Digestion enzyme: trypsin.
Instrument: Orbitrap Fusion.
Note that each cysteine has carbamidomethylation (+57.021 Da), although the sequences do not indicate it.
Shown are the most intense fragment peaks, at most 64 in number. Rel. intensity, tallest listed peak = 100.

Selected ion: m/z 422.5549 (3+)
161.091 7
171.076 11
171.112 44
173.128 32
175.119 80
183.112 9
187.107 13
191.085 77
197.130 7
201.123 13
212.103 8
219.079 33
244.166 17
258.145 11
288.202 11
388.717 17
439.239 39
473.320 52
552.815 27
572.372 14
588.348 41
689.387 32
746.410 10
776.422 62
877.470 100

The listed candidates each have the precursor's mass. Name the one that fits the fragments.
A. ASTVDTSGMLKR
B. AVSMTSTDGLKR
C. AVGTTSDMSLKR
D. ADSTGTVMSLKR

AVSMTSTDGLKR, labeled B. The counts of b and y ions that match are 1 for A, 10 for B, 2 for C and 1 for D.

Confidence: firm
Assignments:
m/z 877.470: y8
m/z 175.119: y1
m/z 191.085: internal SM-CO
m/z 776.422: y7
m/z 473.320: y4
m/z 171.112: b2
m/z 588.348: y5
m/z 439.239: y8 2+
m/z 219.079: internal SM
m/z 689.387: y6
m/z 388.717: y7 2+
m/z 187.107: internal VS
m/z 258.145: b3